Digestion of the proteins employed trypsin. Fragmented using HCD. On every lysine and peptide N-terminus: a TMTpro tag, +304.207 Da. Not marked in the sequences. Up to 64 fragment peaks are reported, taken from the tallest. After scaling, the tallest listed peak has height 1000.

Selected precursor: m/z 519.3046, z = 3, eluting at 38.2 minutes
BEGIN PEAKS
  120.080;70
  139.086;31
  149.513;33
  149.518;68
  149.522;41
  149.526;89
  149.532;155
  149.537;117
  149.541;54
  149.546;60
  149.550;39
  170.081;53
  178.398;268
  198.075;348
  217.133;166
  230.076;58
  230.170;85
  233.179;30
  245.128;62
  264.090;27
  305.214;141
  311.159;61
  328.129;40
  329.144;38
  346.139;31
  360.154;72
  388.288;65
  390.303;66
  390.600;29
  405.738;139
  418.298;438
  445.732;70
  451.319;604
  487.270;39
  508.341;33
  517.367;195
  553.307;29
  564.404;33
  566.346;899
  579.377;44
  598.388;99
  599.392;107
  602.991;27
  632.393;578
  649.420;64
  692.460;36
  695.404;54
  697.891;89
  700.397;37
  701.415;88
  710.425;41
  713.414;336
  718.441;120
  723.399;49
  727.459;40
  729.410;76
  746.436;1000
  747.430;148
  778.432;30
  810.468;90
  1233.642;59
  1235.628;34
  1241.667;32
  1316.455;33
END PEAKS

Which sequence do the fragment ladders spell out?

The precursor ion (m/z 519.3046, charge 3+) has a neutral mass of 1554.892 Da.

We read the y series from the C-terminus, starting from water plus a proton (19.018):
y1 451.319: +432.301 = K(+304.21)
y2 566.346: +115.027 = D
y3 713.414: +147.068 = F
y4 810.468: +97.054 = P
From: last y ion; to: whole peptide (MH+); difference: 745.43 = a gap (residues unknown)

b ladder, starting at 1.007 for a proton, read from the N-terminus:
b1 418.298: +417.291 = L/I with the terminal +304.21
b2 517.367: +99.069 = V
b3 632.393: +115.026 = D
b4 746.436: +114.043 = N

The peptide that matches is IVDNPFDK, with a calculated mass of 1554.890 Da. These steps cannot tell L from I.

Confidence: 99%
Fragment assignments: 120.080 = imm F, 217.133 = int. PF-28, 230.076 = int. DN, 245.128 = int. PF, 305.214 = intact tag, 329.144 = int. VDN, 360.154 = int. PFD, 390.303 = a(1), 405.738 = y(4)^2+, 418.298 = b(1), 451.319 = y(1), 517.367 = b(2), 566.346 = y(2), 632.393 = b(3), 695.404 = y(3)-18, 713.414 = y(3), 718.441 = a(4), 729.410 = b(4)-17, 746.436 = b(4), 810.468 = y(4)